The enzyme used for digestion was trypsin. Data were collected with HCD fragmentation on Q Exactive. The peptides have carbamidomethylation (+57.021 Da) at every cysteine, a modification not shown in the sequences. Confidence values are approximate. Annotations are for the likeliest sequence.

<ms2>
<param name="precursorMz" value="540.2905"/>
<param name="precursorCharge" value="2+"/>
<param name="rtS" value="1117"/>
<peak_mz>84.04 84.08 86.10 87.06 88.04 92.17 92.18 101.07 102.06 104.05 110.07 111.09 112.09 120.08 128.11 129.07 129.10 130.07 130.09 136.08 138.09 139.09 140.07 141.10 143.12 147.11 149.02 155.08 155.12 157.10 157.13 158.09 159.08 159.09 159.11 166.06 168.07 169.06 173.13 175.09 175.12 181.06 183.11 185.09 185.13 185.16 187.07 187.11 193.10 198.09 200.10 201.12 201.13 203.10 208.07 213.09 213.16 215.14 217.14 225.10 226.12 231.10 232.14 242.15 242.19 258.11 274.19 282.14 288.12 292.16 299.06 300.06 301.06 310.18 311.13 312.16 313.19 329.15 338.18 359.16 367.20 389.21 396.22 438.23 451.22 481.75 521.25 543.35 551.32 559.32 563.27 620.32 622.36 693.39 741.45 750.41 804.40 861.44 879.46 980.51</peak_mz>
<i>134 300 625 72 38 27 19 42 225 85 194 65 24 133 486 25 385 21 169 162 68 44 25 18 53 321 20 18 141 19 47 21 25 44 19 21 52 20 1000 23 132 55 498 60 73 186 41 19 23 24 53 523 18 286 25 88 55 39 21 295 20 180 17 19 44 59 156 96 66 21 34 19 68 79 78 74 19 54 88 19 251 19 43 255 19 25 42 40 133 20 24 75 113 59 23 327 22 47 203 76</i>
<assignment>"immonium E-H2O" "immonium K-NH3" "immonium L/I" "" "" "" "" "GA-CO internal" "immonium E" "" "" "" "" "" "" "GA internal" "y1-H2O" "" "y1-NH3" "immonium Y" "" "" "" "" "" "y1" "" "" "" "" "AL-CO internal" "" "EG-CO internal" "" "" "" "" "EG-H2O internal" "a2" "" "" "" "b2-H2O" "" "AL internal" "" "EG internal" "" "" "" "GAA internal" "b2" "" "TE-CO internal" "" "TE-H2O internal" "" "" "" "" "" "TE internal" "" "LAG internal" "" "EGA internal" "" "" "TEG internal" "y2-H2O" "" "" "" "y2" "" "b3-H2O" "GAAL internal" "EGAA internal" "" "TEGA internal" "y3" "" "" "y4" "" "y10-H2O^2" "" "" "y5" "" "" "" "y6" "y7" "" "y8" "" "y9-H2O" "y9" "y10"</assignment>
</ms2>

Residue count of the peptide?
The peptide has 11 residues.

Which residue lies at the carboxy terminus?
Lysine (K).

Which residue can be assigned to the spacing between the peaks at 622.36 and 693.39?
Observed 71.03, residue mass 71.04, matched to alanine (A).

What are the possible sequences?
VTEGAALAGYK
Estimated confidence: near certain

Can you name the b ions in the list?
b2.

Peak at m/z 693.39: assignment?
Peak at m/z 693.39, assigned y7: the last 7 residues (AALAGYK), charge 1+.

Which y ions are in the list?
y1, y2, y3, y4, y5, y6, y7, y8, y9 and y10.